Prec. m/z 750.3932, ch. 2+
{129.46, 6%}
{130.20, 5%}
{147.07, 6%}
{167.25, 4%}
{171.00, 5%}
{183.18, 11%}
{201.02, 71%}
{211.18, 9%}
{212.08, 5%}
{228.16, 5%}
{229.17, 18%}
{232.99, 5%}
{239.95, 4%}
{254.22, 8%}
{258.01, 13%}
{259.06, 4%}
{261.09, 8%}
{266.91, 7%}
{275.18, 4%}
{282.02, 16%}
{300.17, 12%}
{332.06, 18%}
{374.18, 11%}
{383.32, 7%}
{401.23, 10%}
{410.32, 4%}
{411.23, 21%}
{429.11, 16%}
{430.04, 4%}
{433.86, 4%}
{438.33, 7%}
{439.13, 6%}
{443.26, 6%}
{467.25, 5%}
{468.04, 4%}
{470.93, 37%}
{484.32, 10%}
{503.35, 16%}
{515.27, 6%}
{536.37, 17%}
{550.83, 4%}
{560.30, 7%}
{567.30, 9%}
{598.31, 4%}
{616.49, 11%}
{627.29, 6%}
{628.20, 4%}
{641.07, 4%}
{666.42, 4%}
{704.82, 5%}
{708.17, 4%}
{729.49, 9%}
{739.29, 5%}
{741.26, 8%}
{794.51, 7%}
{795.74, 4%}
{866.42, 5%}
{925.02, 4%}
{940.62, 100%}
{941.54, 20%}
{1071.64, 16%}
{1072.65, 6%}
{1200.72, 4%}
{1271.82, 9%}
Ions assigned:
y1	147.07
y2	275.18
y3	374.18
y4	503.35
y5	616.49
y6	729.49
y8	940.62
y8++	470.93
y9	1071.64
y9++	536.37
y10	1200.72
y11	1271.82
b2	229.17
b3	300.17
b4	429.11
b5	560.30
y1-NH3	130.20
y5-H2O	598.31
b2-H2O	211.18
b4-H2O	411.23
b8-H2O	866.42
a2	201.02
a4	401.23
b4 isotope	430.04
y8 isotope	941.54
y9 isotope	1072.65
Sequence: EVAEMPNLIEVQK (prob. 99%)
PTMs: none
Calculated mass: 1498.7701 Da
Precursor error: +1.1 ppm
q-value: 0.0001
Protein match: DNA-directed RNA polymerase subunit beta (rpoB, A9W8N8)
Location: 20-32
Taxon: Methylorubrum extorquens
Measured neutral mass: 1498.772 Da
Stretches of unproven order: E1-V2, P6-N7

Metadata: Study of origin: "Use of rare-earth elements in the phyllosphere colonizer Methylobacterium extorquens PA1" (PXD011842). The sample derives from Methylorubrum extorquens PA1. Conditions of this sample: strain: PA1; material: bacterial cells; setting: in planta (Arabidopsis thaliana phyllosphere). Proteolytic enzyme: trypsin. Peptides were fragmented with HCD and the spectra were recorded on Orbitrap Fusion. MS2 resolution: low (0.5 m/z tolerance).